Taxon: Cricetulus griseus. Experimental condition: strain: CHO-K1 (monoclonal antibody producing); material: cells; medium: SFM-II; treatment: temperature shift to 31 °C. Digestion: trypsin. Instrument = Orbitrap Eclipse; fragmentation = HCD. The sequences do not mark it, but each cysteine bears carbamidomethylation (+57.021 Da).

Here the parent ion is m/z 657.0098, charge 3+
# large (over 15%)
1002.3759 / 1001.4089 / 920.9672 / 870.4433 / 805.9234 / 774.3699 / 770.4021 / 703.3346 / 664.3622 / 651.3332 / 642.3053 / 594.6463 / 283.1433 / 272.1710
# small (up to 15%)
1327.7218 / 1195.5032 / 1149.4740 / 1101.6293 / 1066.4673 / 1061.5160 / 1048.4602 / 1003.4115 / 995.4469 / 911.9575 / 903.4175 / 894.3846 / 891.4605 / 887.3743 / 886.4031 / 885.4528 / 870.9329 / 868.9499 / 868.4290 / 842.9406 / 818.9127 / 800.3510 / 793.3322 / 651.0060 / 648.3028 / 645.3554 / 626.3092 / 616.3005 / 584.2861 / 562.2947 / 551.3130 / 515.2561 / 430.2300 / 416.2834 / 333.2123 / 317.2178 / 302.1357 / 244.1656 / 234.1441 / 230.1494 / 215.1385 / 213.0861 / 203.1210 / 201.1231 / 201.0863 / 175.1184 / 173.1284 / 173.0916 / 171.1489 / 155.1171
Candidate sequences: {"KTEAPDPEVEALRAEVSK": 0.99}
PTMs: none
Formula: C84H141N23O31
Theoretical neutral mass: 1968.0164 Da
Precursor error: -4.5 ppm
Intensity explained: 35%
Bonds covered: 10 of 17
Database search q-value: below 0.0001
Measured neutral mass: 1968.008 Da
Stretches of unproven order: P5-D6, P7-E8, V9-A11, L12-E15
Peak assignments: 230.1494 b2, 234.1441 y2, 302.1357 int(TEA), 333.2123 y3, 430.2300 b4, 551.3130 y10^2+, 584.2861 b11^2+, 642.3053 b6, 651.0060 precursor-H2O^3+, 651.3332 precursor-NH3^3+, 664.3622 y12^2+, 770.4021 y14^2+, 805.9234 y15^2+, 818.9127 b15^2+, 870.4433 y16^2+, 911.9575 b17^2+, 920.9672 y17^2+, 1101.6293 y10, 1327.7218 y12